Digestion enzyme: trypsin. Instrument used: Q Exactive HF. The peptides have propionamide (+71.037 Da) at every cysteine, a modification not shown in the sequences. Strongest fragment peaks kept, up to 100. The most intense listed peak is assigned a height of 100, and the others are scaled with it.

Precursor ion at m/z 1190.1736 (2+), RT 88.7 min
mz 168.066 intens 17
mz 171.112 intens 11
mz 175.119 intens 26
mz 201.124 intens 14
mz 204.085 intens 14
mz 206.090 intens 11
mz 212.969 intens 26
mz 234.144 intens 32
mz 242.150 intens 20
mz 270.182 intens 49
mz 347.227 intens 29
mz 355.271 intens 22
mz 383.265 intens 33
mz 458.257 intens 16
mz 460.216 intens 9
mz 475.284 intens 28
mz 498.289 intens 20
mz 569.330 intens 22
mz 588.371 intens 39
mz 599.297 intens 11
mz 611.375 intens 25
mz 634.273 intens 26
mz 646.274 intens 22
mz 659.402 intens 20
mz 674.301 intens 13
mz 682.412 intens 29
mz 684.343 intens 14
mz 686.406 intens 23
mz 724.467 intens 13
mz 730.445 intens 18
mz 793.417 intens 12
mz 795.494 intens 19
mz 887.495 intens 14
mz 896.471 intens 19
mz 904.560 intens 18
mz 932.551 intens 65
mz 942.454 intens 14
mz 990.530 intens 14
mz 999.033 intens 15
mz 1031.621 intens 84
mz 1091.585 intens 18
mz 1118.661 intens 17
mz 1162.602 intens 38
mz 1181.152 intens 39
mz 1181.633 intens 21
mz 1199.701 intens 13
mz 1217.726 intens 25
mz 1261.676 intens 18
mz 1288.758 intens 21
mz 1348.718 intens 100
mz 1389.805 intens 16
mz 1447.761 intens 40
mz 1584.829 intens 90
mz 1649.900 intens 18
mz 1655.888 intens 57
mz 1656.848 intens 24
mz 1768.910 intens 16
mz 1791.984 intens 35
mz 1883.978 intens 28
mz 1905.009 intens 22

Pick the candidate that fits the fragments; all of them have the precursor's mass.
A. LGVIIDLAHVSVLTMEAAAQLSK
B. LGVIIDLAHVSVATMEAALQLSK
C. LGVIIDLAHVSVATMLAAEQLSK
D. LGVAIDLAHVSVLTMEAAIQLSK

B fits best.

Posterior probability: 0.99
Identified fragments: 234.144 (y2 +SK); 347.227 (y3 +L); 475.284 (y4 +Q); 588.371 (y5 +L); 659.402 (y6 +A); 730.445 (y7 +A); 990.530 (y9 +ME); 1091.585 (y10 +T); 1162.602 (y11 +A); 1261.676 (y12 +V); 1348.718 (y13 +S); 1447.761 (y14 +V); 1584.829 (y15 +H); 1655.888 (y16 +A); 1883.978 (y18 +DL); 999.033 (y19(2+) +I); 171.112 (b2 +LG); 270.182 (b3 +V); 383.265 (b4 +I); 611.375 (b6 +ID); 724.467 (b7 +L); 795.494 (b8 +A); 932.551 (b9 +H); 1031.621 (b10 +V); 1118.661 (b11 +S); 1217.726 (b12 +V); 1288.758 (b13 +A); 1389.805 (b14 +T); 1649.900 (b16 +ME); 1791.984 (b18 +AA); 896.471 (b18(2+)); 458.257 (y4-17); 1199.701 (b12-18); 686.406 (b14-18(2+)); 887.495 (b18-18(2+)); 355.271 (a4); 904.560 (a9); 1181.152 (precursor-18(2+)); 1181.633 (precursor-17(2+)); 201.124 (int(LS)); 242.150 (int(LQ))